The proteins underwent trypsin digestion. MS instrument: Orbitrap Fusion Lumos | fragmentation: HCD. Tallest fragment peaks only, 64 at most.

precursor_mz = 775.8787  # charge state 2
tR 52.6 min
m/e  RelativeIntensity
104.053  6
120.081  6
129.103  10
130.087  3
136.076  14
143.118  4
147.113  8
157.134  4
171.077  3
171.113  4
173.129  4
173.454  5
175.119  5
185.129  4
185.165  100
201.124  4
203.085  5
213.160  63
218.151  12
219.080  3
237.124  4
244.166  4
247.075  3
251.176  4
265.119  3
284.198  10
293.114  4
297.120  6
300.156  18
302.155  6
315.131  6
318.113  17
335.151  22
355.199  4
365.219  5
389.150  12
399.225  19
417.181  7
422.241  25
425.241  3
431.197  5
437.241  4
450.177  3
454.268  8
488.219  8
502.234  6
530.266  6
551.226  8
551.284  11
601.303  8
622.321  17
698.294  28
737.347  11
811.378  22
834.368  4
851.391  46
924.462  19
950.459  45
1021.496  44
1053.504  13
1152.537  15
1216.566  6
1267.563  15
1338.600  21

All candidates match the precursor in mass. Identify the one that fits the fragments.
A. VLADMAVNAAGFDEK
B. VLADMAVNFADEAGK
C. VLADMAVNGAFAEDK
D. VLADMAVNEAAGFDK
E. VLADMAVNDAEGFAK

Answer: E (VLADMAVNDAEGFAK). b and y ions matched in the spectrum: 13 for A, 13 for B, 13 for C, 13 for D and 18 for E.

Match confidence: firm, 99%
Peak labels: y1 at 147.113, y2 at 218.151, y3 at 365.219, y4 at 422.241, y5 at 551.284, y6 at 622.321, y7 at 737.347, y8 at 851.391, y9 at 950.459, y10 at 1021.496, y11 at 1152.537, y12 at 1267.563, y13 at 1338.600, b2 at 213.160, b3 at 284.198, b4 at 399.225, b5 at 530.266, b6 at 601.303, y1-H2O at 129.103, y1-NH3 at 130.087, y2-NH3 at 201.124, y8-NH3 at 834.368, a2 at 185.165, int. AV-CO at 143.118, int. LA-CO at 157.134, int. AV at 171.113, int. LA at 185.129, int. MA at 203.085, int. DM-CO at 219.080, int. DM at 247.075, int. LAD at 300.156, int. MAV at 302.155, int. ADM at 318.113, int. ADMA at 389.150, int. DMAV at 417.181, int. LADM at 431.197, M immonium at 104.053, F immonium at 120.081